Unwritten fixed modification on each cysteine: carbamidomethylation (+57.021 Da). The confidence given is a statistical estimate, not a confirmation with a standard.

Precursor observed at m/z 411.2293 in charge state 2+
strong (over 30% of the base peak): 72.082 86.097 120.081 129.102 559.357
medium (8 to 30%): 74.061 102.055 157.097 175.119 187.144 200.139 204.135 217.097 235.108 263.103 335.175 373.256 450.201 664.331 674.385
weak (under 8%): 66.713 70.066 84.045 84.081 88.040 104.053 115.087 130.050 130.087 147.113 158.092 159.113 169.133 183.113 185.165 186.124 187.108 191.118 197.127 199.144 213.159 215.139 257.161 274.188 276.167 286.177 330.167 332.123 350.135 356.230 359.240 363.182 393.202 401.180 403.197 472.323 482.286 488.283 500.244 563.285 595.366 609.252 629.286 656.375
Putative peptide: FDSVVVR
Estimated confidence: 99%
Modified residues: none
Precursor mass error: -0.3 ppm
Explained intensity: 45%
Protein: Bacterial surface antigen (D15) domain-containing protein (MXAN_1188, Q1DD26)
Measured neutral mass: 820.444 Da
Identified fragments: y1+ +R (175.12) | y2+ +V (274.19) | y3+ +V (373.26) | y4+ +V (472.32) | y5+ +S (559.36) | y6+ +D (674.39) | b2+ +FD (263.10) | b3+ +S (350.14) | y1-NH3+ (158.09) | y2-NH3+ (257.16) | y3-NH3+ (356.23) | y6-H2O+ (656.38) | b3-H2O+ (332.12) | a2+ (235.11) | int SV-CO (159.11) | int SV (187.11) | int VV (199.14) | int SVV (286.18) | immonium V (72.08) | immonium D (88.04) | immonium F (120.08)

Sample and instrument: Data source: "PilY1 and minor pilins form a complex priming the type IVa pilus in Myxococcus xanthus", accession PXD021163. The sample analysed here came from Myxococcus xanthus DK 1622. Conditions of this sample: strain: DK1622 derivative. The proteins were cleaved with trypsin. Analysis was carried out on Q Exactive.